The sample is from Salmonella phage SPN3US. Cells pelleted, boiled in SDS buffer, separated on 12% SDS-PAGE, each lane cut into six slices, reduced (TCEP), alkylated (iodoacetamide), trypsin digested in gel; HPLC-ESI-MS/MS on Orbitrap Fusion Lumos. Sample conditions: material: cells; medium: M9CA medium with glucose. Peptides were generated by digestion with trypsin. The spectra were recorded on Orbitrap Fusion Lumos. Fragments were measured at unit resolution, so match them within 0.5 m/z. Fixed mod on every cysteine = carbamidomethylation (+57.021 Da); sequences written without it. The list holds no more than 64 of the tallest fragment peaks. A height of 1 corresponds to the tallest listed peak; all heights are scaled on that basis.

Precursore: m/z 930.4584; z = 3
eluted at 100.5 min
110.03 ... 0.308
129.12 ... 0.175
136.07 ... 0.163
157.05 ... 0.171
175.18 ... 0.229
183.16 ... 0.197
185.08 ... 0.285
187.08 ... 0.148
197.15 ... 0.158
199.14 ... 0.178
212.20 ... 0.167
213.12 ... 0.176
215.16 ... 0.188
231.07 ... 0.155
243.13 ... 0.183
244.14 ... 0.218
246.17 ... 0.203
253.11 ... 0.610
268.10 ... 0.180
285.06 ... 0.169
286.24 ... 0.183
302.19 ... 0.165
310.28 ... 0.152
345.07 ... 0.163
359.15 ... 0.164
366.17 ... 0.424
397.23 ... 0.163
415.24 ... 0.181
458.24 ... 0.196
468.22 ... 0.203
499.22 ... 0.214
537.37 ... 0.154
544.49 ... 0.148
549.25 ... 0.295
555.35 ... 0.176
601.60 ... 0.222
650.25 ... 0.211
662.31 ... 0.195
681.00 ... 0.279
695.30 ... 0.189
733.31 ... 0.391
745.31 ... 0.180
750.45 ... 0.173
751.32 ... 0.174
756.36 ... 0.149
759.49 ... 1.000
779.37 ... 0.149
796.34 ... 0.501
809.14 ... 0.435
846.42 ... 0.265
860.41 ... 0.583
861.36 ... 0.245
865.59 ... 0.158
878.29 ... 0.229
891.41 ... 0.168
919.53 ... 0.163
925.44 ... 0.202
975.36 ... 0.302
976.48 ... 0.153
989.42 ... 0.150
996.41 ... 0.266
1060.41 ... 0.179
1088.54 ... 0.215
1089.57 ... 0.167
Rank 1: DHLLDELDHNWEVLAEPIQTVM(ox)R - high
Calculated monoisotopic mass: 2788.3490 Da
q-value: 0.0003
Measured neutral mass: 2788.353 Da
Order not shown by the fragments: D1-H2, L4-H9, N10-E12, V13-L14, P17-I18, Q19-M22
Peak labels:
- 110.03: imm. H
- 175.18: y1
- 253.11: b2
- 366.17: b3
- 650.25: y5
- 695.30: a6 or b11 2+
- 750.45: b12-H2O 2+
- 759.49: b12 2+
- 809.14: b13 2+ or y20 3+
- 860.41: y7
- 861.36: y7 M+1
- 865.59: b14 2+
- 989.42: y8
- 1088.54: b9
- 1089.57: b9 M+1